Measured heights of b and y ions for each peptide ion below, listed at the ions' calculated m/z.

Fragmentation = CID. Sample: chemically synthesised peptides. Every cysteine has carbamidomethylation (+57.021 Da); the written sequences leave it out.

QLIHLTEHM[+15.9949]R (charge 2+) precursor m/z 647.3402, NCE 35
303.192 6 b5(2+)
322.154 11 y2
355.234 17 b3
401.697 11 y6(2+)
459.213 39 y3
470.227 39 y7(2+)
486.767 11 b8(2+)
492.293 11 b4
526.769 72 y8(2+)
560.284 22 b9(2+)
583.311 100 y9(2+)
588.256 56 y4
605.377 39 b5
689.304 72 y5
706.425 11 b6
802.388 50 y6
835.467 17 b7
939.447 50 y7
972.526 11 b8
1052.531 17 y8
1119.562 67 b9
1165.615 6 y9

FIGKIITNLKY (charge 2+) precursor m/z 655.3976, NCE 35
261.160 13 b2
310.176 23 y2
318.181 3 b3
423.260 8 y3
444.271 3 b8(2+)
446.276 17 b4
496.811 4 y8(2+)
500.813 4 b9(2+)
525.321 61 y9(2+)
537.303 10 y4
559.360 33 b5
564.861 31 b10(2+)
581.863 11 y10(2+)
638.351 57 y5
672.444 40 b6
751.435 37 y6
773.492 13 b7
864.519 46 y7
887.535 20 b8
992.614 3 y8
1000.619 100 b9
1049.635 48 y9
1128.714 5 b10

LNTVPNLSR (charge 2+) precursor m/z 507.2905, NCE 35
228.134 9 b2
262.151 3 y2
293.669 3 y5(2+)
329.182 8 b3
393.727 3 y7(2+)
428.250 26 b4
450.749 3 y8(2+)
489.278 4 y4
586.331 100 y5
685.399 10 y6
752.430 5 b7
786.447 22 y7

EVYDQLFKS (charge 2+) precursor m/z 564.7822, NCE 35
229.118 17 b2
234.145 86 y2
311.682 3 y5(2+)
381.213 90 y3
392.182 14 b3
450.727 45 y7(2+)
494.297 66 y4
500.261 17 y8(2+)
507.209 21 b4
512.261 97 b8(2+)
622.356 28 y5
635.267 10 b5
737.383 59 y6
748.351 24 b6
895.420 100 b7
900.446 79 y7
1023.515 10 b8

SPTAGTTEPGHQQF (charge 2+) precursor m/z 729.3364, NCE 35
357.177 3 b4
414.198 4 b5
422.203 2 y3
515.246 4 b6
522.741 1 y9(2+)
551.252 7 y10(2+)
559.262 2 y4
582.768 5 b12(2+)
616.294 5 b7
637.294 21 y12(2+)
646.797 28 b13(2+)
685.820 12 y13(2+)
713.337 100 y6
745.336 11 b8
842.389 5 b9
943.427 11 y8
1036.469 4 b11
1044.474 5 y9
1101.496 10 y10
1164.528 6 b12
1172.533 4 y11

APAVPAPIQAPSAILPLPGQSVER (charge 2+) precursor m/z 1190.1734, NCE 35
339.203 1 b4
490.262 2 y4
507.293 6 b6
675.342 1 y6
772.395 38 y7
845.488 5 b9
885.479 1 y8
916.525 15 b10
937.031 11 y18(2+)
982.532 70 y9
1013.578 1 b11
1021.076 100 y20(2+)
1070.610 17 y21(2+)
1095.616 28 y10
1100.610 2 b12
1106.128 3 y22(2+)
1171.647 4 b13
1208.700 6 y11
1279.737 3 y12
1284.731 12 b14
1366.769 3 y13
1397.815 27 b15
1463.822 50 y14
1534.859 13 y15
1607.952 18 b17
1662.917 6 y16
1873.054 18 y18
1890.085 2 b20
1944.091 2 y19

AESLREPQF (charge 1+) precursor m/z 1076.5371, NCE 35
391.198 11 y3
520.240 2 y4
557.304 33 b5
676.341 7 y5
686.347 39 b6
783.400 2 b7
789.425 7 y6
876.457 100 y7
911.458 15 b8

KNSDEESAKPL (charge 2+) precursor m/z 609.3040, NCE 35
229.155 50 y2
243.145 2 b2
258.163 1 y5(2+)
357.250 5 y3
428.287 3 y4
431.183 3 b8(2+)
445.204 8 b4
495.230 4 b9(2+)
515.319 7 y5
543.757 22 b10(2+)
545.257 4 y10(2+)
574.247 4 b5
644.361 3 y6
703.289 7 b6
773.404 9 y7
790.321 5 b7
861.358 26 b8
888.431 3 y8
975.463 6 y9
989.453 100 b9
1089.506 20 y10

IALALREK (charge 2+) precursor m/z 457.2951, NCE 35
147.113 4 y1
185.128 29 b2
276.155 2 y2
298.213 12 b3
308.692 2 y5(2+)
365.235 100 y6(2+)
369.250 9 b4
384.242 1 b7(2+)
400.753 52 y7(2+)
432.257 10 y3
482.334 1 b5
545.341 31 y4
616.378 46 y5
638.435 7 b6
729.462 50 y6
767.477 11 b7
800.499 10 y7

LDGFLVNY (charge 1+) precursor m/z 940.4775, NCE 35
296.124 4 y2
395.193 2 y3
433.208 23 b4
508.277 7 y4
546.292 21 b5
645.361 90 b6
655.345 3 y5
712.366 4 y6
759.404 100 b7
827.393 5 y7

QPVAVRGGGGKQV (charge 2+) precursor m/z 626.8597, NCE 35
226.119 2 b2
246.145 2 y2
325.187 2 b3
374.240 1 y3
383.222 1 b8(2+)
396.224 6 b4
440.243 15 b10(2+)
464.770 4 y10(2+)
495.293 13 b5
504.291 13 b11(2+)
545.304 9 y6
562.830 100 y12(2+)
568.320 34 b12(2+)
602.326 11 y7
651.394 11 b6
708.415 3 b7
758.427 9 y8
765.437 3 b8
822.458 2 b9
857.495 8 y9
879.480 8 b10
928.532 10 y10
1007.574 24 b11

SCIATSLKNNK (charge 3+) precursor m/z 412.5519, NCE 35
248.070 18 b2
352.208 1 y6(2+)
361.154 3 b3
402.732 7 y7(2+)
438.251 26 y8(2+)
494.793 100 y9(2+)
503.294 1 y4
574.808 9 y10(2+)

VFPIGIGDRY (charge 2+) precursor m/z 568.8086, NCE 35
182.081 2 y1
247.144 5 b2
344.197 1 b3
445.740 100 y8(2+)
453.209 1 y3
457.281 2 b4
478.272 5 b9(2+)
510.231 6 y4
514.302 1 b5
519.274 5 y9(2+)
623.315 1 y5
627.386 4 b6
680.336 6 y6
793.420 1 y7
799.435 3 b8
890.473 19 y8
955.536 2 b9